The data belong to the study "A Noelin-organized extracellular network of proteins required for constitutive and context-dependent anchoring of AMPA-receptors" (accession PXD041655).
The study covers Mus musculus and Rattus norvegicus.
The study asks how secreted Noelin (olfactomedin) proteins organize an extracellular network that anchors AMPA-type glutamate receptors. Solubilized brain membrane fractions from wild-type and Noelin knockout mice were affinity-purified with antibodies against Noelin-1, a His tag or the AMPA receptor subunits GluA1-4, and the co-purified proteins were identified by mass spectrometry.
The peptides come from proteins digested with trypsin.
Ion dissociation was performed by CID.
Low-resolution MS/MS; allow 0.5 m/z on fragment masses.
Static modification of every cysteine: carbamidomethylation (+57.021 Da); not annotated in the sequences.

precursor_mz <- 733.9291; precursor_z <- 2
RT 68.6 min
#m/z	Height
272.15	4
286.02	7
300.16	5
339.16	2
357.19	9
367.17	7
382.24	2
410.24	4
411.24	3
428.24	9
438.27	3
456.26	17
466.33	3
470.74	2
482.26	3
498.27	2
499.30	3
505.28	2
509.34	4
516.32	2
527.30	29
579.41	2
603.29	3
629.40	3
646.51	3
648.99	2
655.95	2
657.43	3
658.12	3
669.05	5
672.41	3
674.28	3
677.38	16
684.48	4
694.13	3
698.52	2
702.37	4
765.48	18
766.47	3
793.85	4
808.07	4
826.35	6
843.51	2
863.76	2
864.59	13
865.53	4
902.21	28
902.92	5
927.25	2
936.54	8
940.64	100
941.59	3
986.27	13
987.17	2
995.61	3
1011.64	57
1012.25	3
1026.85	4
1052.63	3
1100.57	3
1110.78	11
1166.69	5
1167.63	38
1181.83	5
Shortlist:
#1 ADVAVAPLTIT(fo)LVR (confidence 0.65)
#2 anything else (confidence 0.35)
Neutral mass: 1465.844 Da
Peak assignments: 339.16 -> b4-18, 357.19 -> b4, 428.24 -> a5, 438.27 -> b5-18, 456.26 -> b5, 509.34 -> b6-18, 516.32 -> y4, 527.30 -> b6, 629.40 -> y5, 843.51 -> y7, 940.64 -> y8, 941.59 -> y8 13C, 1011.64 -> y9, 1052.63 -> a11, 1110.78 -> y10, 1181.83 -> y11